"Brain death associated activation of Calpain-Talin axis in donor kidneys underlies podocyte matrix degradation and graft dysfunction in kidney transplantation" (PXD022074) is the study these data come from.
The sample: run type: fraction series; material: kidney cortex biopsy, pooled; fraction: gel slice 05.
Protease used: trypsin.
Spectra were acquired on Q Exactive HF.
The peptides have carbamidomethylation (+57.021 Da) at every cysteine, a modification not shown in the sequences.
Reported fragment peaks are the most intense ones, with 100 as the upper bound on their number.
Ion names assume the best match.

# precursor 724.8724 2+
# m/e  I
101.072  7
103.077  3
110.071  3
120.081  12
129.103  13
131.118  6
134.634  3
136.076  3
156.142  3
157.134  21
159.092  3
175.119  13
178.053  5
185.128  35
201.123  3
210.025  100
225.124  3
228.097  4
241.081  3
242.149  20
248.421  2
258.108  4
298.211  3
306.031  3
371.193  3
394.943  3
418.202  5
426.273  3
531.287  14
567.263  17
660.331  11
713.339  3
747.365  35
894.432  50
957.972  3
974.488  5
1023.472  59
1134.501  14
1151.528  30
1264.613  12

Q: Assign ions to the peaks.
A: 175.119 [y1 +R]; 418.202 [y3 +NE]; 531.287 [y4 +L]; 660.331 [y5 +E]; 747.365 [y6 +S]; 894.432 [y7 +F]; 1023.472 [y8 +E]; 1151.528 [y9 +Q]; 1264.613 [y10 +L]; 185.128 [b2 +LA]; 298.211 [b3 +L]; 426.273 [b4 +Q]; 1134.501 [y9-NH3]; 567.263 [y9-H2O++]; 157.134 [a2]; 242.149 [internal-LQ]; 258.108 [internal-QE]; 371.193 [internal-LQE]; 101.072 [immonium Q]; 120.081 [immonium F]

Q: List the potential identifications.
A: LALQEFSELNER
How sure: very strong, 99%

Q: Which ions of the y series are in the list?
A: y1, y3, y4, y5, y6, y7, y8, y9 and y10.

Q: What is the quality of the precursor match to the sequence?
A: The expected m/z is 724.8726, making the error -0.3 ppm.

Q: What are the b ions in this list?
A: b2, b3 and b4.